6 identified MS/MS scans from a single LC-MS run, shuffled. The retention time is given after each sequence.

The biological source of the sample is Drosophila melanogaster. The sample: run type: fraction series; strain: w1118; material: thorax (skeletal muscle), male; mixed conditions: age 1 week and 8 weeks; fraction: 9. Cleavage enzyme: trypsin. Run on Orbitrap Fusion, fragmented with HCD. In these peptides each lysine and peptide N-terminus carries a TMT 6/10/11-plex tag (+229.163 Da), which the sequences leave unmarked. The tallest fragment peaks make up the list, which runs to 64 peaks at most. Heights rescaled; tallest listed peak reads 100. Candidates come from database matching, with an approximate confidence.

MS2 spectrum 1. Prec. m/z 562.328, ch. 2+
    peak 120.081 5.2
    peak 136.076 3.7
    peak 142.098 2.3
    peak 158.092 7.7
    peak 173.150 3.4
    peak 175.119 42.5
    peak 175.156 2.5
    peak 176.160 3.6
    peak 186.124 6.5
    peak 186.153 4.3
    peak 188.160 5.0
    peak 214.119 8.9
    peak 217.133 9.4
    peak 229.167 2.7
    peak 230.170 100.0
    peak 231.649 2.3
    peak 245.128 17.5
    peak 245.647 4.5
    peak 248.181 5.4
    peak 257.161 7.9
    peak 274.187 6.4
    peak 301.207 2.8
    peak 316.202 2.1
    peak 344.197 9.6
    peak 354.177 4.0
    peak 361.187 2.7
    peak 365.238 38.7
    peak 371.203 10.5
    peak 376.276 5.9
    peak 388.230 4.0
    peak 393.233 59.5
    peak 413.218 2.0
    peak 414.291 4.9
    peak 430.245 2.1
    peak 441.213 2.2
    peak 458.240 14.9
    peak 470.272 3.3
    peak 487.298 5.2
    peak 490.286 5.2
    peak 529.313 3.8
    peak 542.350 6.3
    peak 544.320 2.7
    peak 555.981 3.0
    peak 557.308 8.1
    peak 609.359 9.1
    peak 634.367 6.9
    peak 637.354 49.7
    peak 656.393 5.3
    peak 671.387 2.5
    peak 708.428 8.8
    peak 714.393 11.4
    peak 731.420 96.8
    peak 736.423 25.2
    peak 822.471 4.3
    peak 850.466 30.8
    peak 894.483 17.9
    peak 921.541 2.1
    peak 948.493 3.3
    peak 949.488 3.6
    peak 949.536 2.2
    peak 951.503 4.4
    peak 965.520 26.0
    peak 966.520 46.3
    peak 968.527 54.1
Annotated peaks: y(1) +R = 175.119, y(2) +V = 274.187, y(3) +N = 388.230, y(4) +V = 487.298, y(5) +F = 634.367, y(6) +P = 731.420, b(1) +Y = 393.233, b(2) +P = 490.286, b(3) +F = 637.354, b(4) +V = 736.423, b(5) +N = 850.466, b(6) +V = 949.536, y(1)-NH3 = 158.092, y(2)-NH3 = 257.161, y(3)-NH3 = 371.203, y(4)-NH3 = 470.272, y(6)-NH3 = 714.393, a(1) = 365.238, a(3) = 609.359, a(4) = 708.428, a(5) = 822.471, a(6) = 921.541, internal VN-CO = 186.124, internal VN = 214.119, internal PF-CO = 217.133, internal PF = 245.128, internal PFV = 344.197, internal FVN = 361.187, internal PFVN = 458.240, internal PFVNV = 557.308, F immonium = 120.081, Y immonium = 136.076, cleaved tag = 230.170
Candidate: YPFVNVR (0.99)
RT (min): 62.8

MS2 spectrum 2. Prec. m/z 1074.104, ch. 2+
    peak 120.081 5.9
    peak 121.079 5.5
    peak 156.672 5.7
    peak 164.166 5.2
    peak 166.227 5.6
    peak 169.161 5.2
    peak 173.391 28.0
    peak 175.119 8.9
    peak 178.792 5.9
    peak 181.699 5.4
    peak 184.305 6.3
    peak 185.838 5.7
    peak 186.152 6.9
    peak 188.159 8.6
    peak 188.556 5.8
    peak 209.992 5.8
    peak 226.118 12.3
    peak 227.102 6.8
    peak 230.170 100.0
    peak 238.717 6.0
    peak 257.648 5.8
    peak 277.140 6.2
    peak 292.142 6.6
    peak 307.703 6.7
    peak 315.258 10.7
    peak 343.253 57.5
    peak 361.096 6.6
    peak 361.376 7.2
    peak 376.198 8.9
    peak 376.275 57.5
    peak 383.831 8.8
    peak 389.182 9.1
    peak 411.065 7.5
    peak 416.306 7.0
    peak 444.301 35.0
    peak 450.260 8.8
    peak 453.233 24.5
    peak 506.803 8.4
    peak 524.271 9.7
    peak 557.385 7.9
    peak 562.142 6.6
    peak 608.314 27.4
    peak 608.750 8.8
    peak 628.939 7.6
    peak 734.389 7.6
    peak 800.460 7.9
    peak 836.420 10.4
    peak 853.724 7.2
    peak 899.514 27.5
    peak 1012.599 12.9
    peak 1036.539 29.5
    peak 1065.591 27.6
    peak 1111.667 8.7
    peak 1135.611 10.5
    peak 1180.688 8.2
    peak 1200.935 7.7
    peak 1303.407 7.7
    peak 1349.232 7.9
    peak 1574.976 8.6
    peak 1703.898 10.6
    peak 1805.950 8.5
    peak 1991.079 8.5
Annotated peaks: y(1) +R = 175.119, y(5) = 608.314, y(7) +VE = 836.420, y(9) +SI = 1036.539, y(10) +V = 1135.611, y(15) = 1703.898, b(1) +L = 343.253, b(2) +T = 444.301, b(3) +L = 557.385, b(6) +NNN = 899.514, b(7) +L = 1012.599, b(8) +V = 1111.667, y(3)-NH3 = 376.198, b(9)-H2O = 1180.688, a(1) = 315.258, a(2) = 416.306, precursor-NH3^2 = 1065.591, F immonium = 120.081, cleaved tag = 230.170
Candidate: LTLNNNLVSIVESQAFR (0.99)
RT (min): 136.2

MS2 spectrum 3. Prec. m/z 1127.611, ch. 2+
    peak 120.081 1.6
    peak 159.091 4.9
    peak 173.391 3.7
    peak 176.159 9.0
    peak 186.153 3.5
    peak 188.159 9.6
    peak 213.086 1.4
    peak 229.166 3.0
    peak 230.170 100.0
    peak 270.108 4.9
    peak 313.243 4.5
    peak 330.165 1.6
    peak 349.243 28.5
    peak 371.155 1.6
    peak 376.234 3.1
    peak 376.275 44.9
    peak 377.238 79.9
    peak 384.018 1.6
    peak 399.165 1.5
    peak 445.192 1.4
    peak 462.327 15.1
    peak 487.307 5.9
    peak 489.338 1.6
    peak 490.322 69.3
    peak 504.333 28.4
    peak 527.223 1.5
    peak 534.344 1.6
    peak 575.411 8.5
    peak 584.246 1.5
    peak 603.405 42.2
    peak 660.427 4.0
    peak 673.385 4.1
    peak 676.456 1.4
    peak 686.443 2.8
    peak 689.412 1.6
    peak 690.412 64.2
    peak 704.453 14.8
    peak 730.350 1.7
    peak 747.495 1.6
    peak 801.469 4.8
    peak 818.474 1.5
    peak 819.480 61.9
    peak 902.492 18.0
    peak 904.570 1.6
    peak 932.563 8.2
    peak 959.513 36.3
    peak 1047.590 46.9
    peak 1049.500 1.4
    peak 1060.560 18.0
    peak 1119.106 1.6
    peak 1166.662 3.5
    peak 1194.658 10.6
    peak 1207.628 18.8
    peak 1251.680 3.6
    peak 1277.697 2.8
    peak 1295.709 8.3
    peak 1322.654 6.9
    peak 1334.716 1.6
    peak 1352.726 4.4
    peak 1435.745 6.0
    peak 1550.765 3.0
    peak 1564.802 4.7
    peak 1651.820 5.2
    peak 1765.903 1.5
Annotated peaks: y(1) +K = 376.275, y(2) +Q = 504.333, y(3) +W = 690.412, y(5) +PD = 902.492, y(6) +G = 959.513, y(7) +T = 1060.560, y(8) +F = 1207.628, y(9) +D = 1322.654, y(10) +L = 1435.745, y(11) +D = 1550.765, y(12) +T = 1651.820, b(1) +F = 377.238, b(2) +L = 490.322, b(3) +L = 603.405, b(4) +T = 704.453, b(5) +D = 819.480, b(6) +L = 932.563, b(7) +D = 1047.590, b(8) +F = 1194.658, b(9) +T = 1295.709, b(10) +G = 1352.726, b(12) +PD = 1564.802, y(2)-NH3 = 487.307, y(3)-NH3 = 673.385, b(4)-H2O = 686.443, b(5)-H2O = 801.469, b(9)-H2O = 1277.697, b(10)-H2O = 1334.716, a(1) = 349.243, a(2) = 462.327, a(3) = 575.411, a(4) = 676.456, a(6) = 904.570, a(8) = 1166.662, precursor-NH3^2 = 1119.106, internal PD = 213.086, internal GPD = 270.108, internal LTD = 330.165, internal TGPD = 371.155, internal PDW = 399.165, internal TDLD = 445.192, internal PDWQ = 527.223, F immonium = 120.081, W immonium = 159.091, cleaved tag = 230.170
Candidate: FLLTDLDFTGPDWQK (0.99)
RT (min): 141.1

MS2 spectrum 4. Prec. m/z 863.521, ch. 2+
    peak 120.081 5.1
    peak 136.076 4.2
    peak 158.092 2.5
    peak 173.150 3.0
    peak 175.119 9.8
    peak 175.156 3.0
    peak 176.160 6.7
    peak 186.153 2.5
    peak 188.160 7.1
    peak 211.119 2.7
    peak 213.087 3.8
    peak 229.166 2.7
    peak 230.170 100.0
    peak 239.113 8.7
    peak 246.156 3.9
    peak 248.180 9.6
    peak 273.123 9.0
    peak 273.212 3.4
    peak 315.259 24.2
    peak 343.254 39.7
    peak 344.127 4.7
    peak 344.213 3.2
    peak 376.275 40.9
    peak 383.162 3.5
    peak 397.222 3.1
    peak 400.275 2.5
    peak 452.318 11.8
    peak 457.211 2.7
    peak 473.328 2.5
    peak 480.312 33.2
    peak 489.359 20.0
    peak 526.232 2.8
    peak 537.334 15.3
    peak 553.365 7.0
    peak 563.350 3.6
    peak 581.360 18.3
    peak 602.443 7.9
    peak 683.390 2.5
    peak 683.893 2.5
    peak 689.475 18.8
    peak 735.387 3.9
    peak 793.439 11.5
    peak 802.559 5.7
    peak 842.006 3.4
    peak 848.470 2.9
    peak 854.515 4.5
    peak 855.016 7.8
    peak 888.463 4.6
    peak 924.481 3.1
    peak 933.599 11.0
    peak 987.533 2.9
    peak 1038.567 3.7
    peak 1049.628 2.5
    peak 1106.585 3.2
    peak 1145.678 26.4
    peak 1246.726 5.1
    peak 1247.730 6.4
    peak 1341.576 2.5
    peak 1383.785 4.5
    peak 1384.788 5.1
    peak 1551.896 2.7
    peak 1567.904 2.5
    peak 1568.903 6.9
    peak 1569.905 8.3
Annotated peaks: y(1) +K = 376.275, y(2) +L = 489.359, y(3) +L = 602.443, y(4) +S = 689.475, y(5) +I = 802.559, y(6) +M = 933.599, y(8) +PD = 1145.678, y(9) +T = 1246.726, y(10) +H = 1383.785, b(1) +L = 343.254, b(2) +H = 480.312, b(3) +T = 581.360, b(5) +PD = 793.439, b(5)^2 = 397.222, b(6) +M = 924.481, y(10)-H2O^2 = 683.390, b(3)-H2O = 563.350, b(8)-H2O = 1106.585, a(1) = 315.259, a(2) = 452.318, a(3) = 553.365, precursor-H2O^2 = 854.515, internal HT-CO = 211.119, internal PD = 213.087, internal HT = 239.113, internal PDM = 344.127, internal PDMI = 457.211, cleaved tag = 230.170, y(10)-H2O^2 isotope = 683.893, precursor-H2O^2 isotope = 855.016, y(9) isotope = 1247.730, y(10) isotope = 1384.788
Candidate: LHTPDMISLLK (0.99)
RT (min): 101.7

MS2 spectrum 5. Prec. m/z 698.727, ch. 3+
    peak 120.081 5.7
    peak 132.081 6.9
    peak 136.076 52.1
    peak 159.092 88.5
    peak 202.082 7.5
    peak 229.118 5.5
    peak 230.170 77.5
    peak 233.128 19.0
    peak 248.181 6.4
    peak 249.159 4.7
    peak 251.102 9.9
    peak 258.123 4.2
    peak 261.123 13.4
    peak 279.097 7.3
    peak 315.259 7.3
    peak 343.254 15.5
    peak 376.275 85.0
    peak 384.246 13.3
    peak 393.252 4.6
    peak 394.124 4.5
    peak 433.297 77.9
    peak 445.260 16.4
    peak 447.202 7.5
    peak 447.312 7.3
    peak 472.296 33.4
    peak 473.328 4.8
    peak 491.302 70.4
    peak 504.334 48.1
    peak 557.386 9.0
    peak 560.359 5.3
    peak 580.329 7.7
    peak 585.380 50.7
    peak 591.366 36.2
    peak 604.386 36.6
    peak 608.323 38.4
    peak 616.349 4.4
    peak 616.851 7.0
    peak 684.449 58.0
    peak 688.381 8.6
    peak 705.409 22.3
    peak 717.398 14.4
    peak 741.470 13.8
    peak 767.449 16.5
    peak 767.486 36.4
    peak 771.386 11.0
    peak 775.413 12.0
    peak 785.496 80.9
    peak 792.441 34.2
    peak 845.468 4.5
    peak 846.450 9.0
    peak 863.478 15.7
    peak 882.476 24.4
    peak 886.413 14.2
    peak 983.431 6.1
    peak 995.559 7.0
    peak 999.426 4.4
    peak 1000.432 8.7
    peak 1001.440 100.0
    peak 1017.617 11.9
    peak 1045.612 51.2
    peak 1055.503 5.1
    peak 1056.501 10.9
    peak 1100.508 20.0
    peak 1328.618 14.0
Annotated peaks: y(1) +K = 376.275, y(2) +G = 433.297, y(3) +A = 504.334, y(4) +S = 591.366, y(5) +N = 705.409, y(6) +S = 792.441, y(7) +A = 863.478, b(1) +I = 343.254, b(2) +E = 472.296, b(3) +I = 585.380, b(4) +V = 684.449, b(5) +T = 785.496, b(7) +PY = 1045.612, y(5)-NH3 = 688.381, y(6)-NH3 = 775.413, y(7)-H2O = 845.468, y(7)-NH3 = 846.450, b(5)-H2O = 767.486, a(1) = 315.259, a(3) = 557.386, a(7) = 1017.617, internal SN = 202.082, internal PY-CO = 233.128, internal WA = 258.123, internal PY = 261.123, internal PYW = 447.202, Y immonium = 136.076, W immonium = 159.092, cleaved tag = 230.170
Candidate: IEIVTPYWASNSAGK (0.99)
Further peaks fit a co-eluting peptide: TNYYDDVIDYIDK (3+, m/z 699.03): b(2) = 445.260, y(2) = 491.302, y(3) = 604.386, b(3) = 608.323, y(4) = 767.449, b(4) = 771.386, y(5) = 882.476, b(5) = 886.413, y(6) = 995.559, b(6) = 1001.440, b(7) = 1100.508, b(9) = 1328.618
RT (min): 104.8

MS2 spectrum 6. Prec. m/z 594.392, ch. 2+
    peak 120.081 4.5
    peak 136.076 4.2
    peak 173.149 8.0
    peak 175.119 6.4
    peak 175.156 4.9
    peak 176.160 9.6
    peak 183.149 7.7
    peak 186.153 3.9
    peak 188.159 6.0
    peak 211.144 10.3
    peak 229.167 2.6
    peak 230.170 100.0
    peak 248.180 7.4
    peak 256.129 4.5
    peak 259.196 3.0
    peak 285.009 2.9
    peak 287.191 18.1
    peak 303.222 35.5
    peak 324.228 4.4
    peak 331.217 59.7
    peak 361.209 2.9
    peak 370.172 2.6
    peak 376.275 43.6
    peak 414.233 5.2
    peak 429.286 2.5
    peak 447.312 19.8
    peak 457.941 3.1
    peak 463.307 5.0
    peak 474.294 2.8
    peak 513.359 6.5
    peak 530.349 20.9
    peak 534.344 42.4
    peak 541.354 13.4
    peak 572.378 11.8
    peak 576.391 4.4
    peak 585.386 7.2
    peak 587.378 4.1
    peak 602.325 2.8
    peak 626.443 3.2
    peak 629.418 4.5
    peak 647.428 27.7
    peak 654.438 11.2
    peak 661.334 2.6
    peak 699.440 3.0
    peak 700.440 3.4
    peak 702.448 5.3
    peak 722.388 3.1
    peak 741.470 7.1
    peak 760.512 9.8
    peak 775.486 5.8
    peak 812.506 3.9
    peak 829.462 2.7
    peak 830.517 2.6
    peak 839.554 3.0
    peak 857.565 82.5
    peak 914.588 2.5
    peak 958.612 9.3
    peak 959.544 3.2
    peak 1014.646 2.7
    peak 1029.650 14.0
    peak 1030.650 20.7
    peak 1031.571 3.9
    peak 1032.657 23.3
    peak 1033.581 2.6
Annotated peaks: y(1) +K = 376.275, y(2) +A = 447.312, y(3) +S = 534.344, y(4) +L = 647.428, y(5) +L = 760.512, y(6) +P = 857.565, y(6)^2 = 429.286, b(1) +T = 331.217, b(3) +PL = 541.354, b(4) +L = 654.438, b(5) +S = 741.470, b(6) +A = 812.506, y(4)-H2O = 629.418, y(6)-H2O = 839.554, a(1) = 303.222, a(3) = 513.359, a(4) = 626.443, precursor-H2O^2 = 585.386, internal PL-CO = 183.149, internal PL = 211.144, internal PLL = 324.228, cleaved tag = 230.170
Candidate: TPLLSAK (0.99)
RT (min): 59.2